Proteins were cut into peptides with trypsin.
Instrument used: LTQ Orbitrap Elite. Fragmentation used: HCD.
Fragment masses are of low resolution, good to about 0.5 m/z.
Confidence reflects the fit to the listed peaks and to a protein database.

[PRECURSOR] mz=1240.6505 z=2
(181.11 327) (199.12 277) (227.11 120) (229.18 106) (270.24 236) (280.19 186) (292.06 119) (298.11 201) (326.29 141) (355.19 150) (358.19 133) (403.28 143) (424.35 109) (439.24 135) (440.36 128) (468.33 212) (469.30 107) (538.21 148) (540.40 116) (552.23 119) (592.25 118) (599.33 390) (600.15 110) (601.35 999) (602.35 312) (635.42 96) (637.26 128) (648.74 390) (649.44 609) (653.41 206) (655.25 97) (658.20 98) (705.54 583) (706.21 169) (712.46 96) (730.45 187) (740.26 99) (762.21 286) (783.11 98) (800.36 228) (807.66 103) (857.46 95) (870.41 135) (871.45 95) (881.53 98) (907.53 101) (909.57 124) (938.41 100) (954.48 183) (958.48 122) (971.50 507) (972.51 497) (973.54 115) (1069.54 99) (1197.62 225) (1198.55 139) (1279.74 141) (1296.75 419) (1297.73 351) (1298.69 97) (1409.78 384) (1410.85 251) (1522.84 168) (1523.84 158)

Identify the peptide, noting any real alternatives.
1) VGLAQALM(ox)GNPEVLILDEPTVGLD, probability 0.99

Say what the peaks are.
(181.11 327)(unknown) (199.12 277)(unknown) (227.11 120)(unknown) (229.18 106)(y2-H2O) (270.24 236)(b3) (280.19 186)(unknown) (292.06 119)(unknown) (298.11 201)(unknown) (326.29 141)(unknown) (355.19 150)(unknown) (358.19 133)(unknown) (403.28 143)(y4) (424.35 109)(unknown) (439.24 135)(unknown) (440.36 128)(unknown) (468.33 212)(unknown) (469.30 107)(b5) (538.21 148)(unknown) (540.40 116)(b6) (552.23 119)(unknown) (592.25 118)(unknown) (599.33 390)(unknown) (600.15 110)(unknown) (601.35 999)(y6) (602.35 312)(y6 iso1) (635.42 96)(b7-H2O) (637.26 128)(unknown) (648.74 390)(unknown) (649.44 609)(unknown) (653.41 206)(b7) (655.25 97)(unknown) (658.20 98)(unknown) (705.54 583)(unknown) (706.21 169)(unknown) (712.46 96)(y7-H2O) (730.45 187)(y7) (740.26 99)(unknown) (762.21 286)(unknown) (783.11 98)(unknown) (800.36 228)(b8) (807.66 103)(unknown) (857.46 95)(b9) (870.41 135)(unknown) (871.45 95)(unknown) (881.53 98)(unknown) (907.53 101)(unknown) (909.57 124)(unknown) (938.41 100)(unknown) (954.48 183)(b10-NH3) (958.48 122)(y9) (971.50 507)(b10) (972.51 497)(unknown) (973.54 115)(unknown) (1069.54 99)(unknown) (1197.62 225)(b12) (1198.55 139)(b12 iso1) (1279.74 141)(b13-NH3) (1296.75 419)(b13) (1297.73 351)(b13 iso1) (1298.69 97)(unknown) (1409.78 384)(b14) (1410.85 251)(b14 iso1) (1522.84 168)(b15) (1523.84 158)(b15 iso1)

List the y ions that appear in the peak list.
y4, y6, y7 and y9.

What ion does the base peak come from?
The ion y6 accounts for m/z 601.35: the last 6 residues (PTVGLD), charge 1+.

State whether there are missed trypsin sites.
Zero missed sites.

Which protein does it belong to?
ABC transporter related (Ccel_0295, B8I5A2, Ruminiclostridium cellulolyticum), residues 141 to 164.